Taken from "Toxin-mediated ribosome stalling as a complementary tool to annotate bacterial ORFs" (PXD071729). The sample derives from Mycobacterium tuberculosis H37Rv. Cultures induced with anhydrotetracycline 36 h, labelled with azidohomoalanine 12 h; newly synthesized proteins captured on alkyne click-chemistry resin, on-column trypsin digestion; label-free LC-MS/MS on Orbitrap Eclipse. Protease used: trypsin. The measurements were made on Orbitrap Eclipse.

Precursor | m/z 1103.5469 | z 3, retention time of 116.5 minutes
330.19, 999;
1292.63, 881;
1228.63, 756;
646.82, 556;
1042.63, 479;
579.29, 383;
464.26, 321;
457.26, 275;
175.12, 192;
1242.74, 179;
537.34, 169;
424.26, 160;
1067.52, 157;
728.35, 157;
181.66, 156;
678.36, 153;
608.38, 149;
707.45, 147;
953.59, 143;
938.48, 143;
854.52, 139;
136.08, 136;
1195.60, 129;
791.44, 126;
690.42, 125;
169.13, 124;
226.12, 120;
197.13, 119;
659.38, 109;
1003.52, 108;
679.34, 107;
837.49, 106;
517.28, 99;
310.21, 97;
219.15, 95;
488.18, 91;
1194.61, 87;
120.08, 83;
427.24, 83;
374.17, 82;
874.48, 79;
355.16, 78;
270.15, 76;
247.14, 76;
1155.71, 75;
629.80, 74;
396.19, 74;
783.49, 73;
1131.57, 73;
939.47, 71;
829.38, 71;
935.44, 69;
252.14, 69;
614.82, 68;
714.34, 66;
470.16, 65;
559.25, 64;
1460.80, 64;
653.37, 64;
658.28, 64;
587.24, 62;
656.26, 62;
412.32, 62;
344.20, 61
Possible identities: {"VFPVLNLAVGGSGGGDPATGSYPQEM[Oxidation]LVDW[Trp->Kynurenin]VR": 0.40}
Measured neutral mass: 3307.619 Da
Marked peaks: y1 +R at 175.12; y3 +W[Trp->Kynurenin]V at 464.26; y4 +D at 579.29; y5 +V at 678.36; y6 +L at 791.44; y7 +M[Oxidation] at 938.48; y8 +E at 1067.52; y10 +PQ at 1292.63; y10 2+ at 646.82; y11 2+ +Y at 728.35; b2 +VF at 247.14; b3 +P at 344.20; b8 at 854.52; b9 +V at 953.59; y7-CH4SO at 874.48; y8-CH4SO at 1003.52; y10-CH4SO at 1228.63; y10-CH4SO 2+ at 614.82; b6-NH3 at 653.37; b8-NH3 at 837.49; a2 at 219.15; internal-PAT-H2O at 252.14; internal-PAT at 270.15; internal-PVL at 310.21; internal-PQE at 355.16; internal-PVLN at 424.26; internal-PVLNL at 537.34; internal-PVLNLA at 608.38; immonium F at 120.08; immonium Y at 136.08